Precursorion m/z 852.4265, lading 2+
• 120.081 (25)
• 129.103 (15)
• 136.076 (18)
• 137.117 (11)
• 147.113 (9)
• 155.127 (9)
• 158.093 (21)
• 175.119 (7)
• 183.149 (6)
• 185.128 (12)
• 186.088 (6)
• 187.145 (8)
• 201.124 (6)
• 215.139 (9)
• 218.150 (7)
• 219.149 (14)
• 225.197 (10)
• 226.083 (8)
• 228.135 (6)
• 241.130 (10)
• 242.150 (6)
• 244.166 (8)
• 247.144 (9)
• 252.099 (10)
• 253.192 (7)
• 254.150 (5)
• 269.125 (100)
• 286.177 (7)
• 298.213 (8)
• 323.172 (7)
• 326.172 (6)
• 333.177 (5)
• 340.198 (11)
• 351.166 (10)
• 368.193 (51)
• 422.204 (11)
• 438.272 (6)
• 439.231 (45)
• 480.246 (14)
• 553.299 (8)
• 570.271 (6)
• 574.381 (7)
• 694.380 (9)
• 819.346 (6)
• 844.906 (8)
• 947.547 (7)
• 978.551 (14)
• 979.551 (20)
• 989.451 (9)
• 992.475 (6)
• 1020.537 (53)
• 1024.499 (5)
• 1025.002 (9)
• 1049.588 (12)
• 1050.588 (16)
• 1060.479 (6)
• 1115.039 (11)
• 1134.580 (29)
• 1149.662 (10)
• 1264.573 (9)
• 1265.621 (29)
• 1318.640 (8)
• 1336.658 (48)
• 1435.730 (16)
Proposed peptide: (+26)-NQVAMNPTQTIFDAK
Match probability: 0.85
Explained intensity: 61%
Bond coverage: 10 of 14
Species: Drosophila melanogaster
Annotated peaks:
imm. F: 120.081
y1-H2O: 129.103
y1: 147.113
internal TI-CO: 187.145
y2-NH3: 201.124
internal TI: 215.139
y2: 218.150
internal QV: 228.135
a2: 241.130
b2-NH3: 252.099
b2: 269.125
y3: 333.177
a3: 340.198
b3-NH3: 351.166
b3: 368.193
b4-NH3: 422.204
b4: 439.231
y4: 480.246
b5: 570.271
y6: 694.380
y9: 1020.537
y10: 1134.580
y11: 1265.621
y12-H2O: 1318.640
y12: 1336.658
y13: 1435.730

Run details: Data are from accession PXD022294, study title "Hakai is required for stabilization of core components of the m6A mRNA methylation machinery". In terms of species, the sample is from Drosophila melanogaster. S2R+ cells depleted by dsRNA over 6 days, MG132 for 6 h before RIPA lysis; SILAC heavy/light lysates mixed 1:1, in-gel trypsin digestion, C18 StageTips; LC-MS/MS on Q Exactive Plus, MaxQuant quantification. Protein cleavage by trypsin. Note that the data were acquired on Q Exactive Plus with HCD fragmentation.